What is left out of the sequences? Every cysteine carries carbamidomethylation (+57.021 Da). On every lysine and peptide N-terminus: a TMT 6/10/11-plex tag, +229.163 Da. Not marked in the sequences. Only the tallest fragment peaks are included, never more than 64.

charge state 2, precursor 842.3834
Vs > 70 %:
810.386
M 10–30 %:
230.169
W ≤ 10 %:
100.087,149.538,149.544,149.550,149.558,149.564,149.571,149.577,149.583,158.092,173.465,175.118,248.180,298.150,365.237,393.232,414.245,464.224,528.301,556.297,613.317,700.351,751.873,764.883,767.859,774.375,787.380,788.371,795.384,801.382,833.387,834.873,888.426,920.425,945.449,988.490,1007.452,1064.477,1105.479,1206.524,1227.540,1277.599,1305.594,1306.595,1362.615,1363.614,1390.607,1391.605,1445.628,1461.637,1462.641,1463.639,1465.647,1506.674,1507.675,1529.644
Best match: YYGSSTGCTVGM[+15.9949]R - 99%
Modified residues: oxidation on M12
Chemical formula: C67[13C]4H111N18[15N]O24S2
Precursor error: -4.3 ppm
Taxon: Chaetomium thermophilum
Observed mass: 1682.752 Da
Residues whose order the peaks leave open: none
Fragment ions:
y(1)-NH3	158.092
y(1)	175.118
tag ion	230.169
a(1)	365.237
b(1)	393.232
y(4)-CH4SO	414.245
a(2)	528.301
b(2)	556.297
b(3)	613.317
b(4)	700.351
b(5)	787.380
precursor-CH4SO++	810.386
precursor-H2O++	833.387
b(6)	888.426
y(9)-CH4SO	920.425
b(7)	945.449
y(10)-CH4SO	1007.452
y(11)-CH4SO	1064.477
b(8)	1105.479
b(9)	1206.524
y(12)-CH4SO	1227.540
a(10)	1277.599
b(10)	1305.594
b(10) isotope	1306.595
b(11)	1362.615
b(11) isotope	1363.614

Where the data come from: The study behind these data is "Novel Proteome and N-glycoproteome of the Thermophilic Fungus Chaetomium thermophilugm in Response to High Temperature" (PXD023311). Species: Thermochaetoides thermophila. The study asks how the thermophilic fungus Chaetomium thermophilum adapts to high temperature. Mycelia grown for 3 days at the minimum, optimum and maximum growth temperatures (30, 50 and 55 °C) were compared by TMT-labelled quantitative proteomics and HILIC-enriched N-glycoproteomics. The peptides come from proteins digested with trypsin. Acquired on Q Exactive Plus with HCD.